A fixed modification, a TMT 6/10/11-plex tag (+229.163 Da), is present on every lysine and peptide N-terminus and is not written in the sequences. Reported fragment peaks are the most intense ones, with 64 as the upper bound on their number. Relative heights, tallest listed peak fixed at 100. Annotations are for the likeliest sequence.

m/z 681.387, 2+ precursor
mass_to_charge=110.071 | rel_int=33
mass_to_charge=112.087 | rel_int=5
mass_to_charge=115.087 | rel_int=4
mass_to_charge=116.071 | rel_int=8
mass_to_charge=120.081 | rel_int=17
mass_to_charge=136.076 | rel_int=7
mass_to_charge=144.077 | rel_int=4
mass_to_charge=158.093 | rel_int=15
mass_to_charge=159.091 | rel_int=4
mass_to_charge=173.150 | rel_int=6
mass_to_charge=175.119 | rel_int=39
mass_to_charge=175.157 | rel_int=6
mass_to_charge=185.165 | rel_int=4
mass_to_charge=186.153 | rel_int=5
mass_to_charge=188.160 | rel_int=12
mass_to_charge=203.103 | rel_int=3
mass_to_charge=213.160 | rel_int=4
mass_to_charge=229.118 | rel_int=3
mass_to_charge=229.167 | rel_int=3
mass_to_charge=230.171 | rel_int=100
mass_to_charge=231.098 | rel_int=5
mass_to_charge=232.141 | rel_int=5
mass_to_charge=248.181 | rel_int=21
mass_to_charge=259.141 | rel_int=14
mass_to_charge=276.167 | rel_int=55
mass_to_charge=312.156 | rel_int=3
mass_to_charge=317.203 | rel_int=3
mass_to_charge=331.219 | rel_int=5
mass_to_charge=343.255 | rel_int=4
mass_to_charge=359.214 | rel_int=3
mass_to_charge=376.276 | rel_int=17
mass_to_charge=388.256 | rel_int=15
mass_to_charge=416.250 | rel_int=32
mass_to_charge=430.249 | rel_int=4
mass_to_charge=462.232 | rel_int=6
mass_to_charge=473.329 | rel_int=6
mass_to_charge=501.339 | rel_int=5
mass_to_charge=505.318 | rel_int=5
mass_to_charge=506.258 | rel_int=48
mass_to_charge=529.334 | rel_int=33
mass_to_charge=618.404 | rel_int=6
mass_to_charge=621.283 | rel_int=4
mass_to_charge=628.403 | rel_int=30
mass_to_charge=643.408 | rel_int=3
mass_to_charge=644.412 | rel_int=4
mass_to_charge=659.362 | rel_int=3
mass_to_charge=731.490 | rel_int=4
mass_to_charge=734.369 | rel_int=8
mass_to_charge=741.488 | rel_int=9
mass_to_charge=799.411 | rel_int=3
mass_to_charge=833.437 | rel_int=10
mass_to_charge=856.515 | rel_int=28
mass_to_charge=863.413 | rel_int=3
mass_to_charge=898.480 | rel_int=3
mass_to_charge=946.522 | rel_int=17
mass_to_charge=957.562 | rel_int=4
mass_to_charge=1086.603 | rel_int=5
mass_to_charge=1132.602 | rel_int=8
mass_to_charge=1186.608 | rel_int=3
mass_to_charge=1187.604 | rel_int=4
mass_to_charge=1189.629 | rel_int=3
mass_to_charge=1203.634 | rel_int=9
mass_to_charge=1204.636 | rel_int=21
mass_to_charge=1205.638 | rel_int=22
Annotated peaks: 175.119 (y1); 276.167 (y2); 506.258 (y4); 621.283 (y5); 734.369 (y6); 833.437 (y7); 946.522 (y8); 416.250 (b1); 529.334 (b2); 628.403 (b3); 741.488 (b4); 856.515 (b5); 957.562 (b6); 1086.603 (b7); 158.093 (y1-NH3); 259.141 (y2-NH3); 388.256 (a1); 501.339 (a2); 185.165 (internal-LV-CO); 203.103 (internal-TE-CO); 213.160 (internal-LV); 229.118 (internal-LD); 231.098 (internal-TE); 112.087 (immonium R-NH3); 159.091 (immonium W); 230.171 (tag ion)
Plausible peptides: {"WLVLDTETR": 0.99}
Modified residues: only the fixed ones | Theoretical neutral mass: 1360.7554 Da | Matched intensity: 64% | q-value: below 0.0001 | Taxon: Homo sapiens | Neutral mass: 1360.759 Da | Order not shown by the fragments: none

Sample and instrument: The sample material stems from Homo sapiens. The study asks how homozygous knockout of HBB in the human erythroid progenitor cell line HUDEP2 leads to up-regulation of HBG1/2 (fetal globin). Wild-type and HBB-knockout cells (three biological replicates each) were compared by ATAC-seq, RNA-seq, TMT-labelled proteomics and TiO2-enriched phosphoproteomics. Protease used: trypsin. Acquired on LTQ Orbitrap with HCD.